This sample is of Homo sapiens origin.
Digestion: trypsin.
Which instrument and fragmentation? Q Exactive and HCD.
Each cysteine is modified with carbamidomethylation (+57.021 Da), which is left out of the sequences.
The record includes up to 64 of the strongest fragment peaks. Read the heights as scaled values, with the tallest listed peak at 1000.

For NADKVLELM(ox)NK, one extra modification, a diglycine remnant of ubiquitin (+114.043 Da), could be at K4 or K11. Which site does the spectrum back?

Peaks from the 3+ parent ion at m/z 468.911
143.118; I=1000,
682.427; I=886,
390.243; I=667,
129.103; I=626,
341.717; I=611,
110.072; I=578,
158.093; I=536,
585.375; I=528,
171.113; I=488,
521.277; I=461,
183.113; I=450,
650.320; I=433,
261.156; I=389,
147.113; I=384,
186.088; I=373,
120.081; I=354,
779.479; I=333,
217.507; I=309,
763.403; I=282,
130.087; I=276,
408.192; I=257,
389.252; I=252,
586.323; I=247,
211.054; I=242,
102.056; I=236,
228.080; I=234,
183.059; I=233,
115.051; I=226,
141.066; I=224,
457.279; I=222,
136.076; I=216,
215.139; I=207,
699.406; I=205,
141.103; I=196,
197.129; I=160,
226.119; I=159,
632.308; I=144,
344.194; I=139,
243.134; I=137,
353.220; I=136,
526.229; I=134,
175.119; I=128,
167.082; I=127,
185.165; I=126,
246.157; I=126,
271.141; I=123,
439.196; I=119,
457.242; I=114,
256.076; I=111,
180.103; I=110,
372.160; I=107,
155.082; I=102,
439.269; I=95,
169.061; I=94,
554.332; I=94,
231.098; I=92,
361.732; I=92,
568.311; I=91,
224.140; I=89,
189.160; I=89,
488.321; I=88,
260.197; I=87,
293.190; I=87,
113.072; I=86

The modification is assigned to K4: NADK(gg)VLELM(ox)NK. The observation of y1 at 147.113, y4 at 521.277 and y5 at 650.320 is consistent with K4 and inconsistent with K11.

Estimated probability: 0.99
Fragment annotation:
  102.056 imm(E)
  129.103 y1-H2O
  130.087 y1-NH3
  147.113 y1
  158.093 a2
  169.061 b2-NH3
  186.088 b2
  261.156 y2
  344.194 y3-CH4SO
  408.192 y3
  457.242 int. DK(gg)V
  457.279 y4-CH4SO
  521.277 y4
  526.229 b4-NH3
  586.323 y5-CH4SO
  632.308 y5-H2O
  650.320 y5
  699.406 y6-CH4SO
  763.403 y6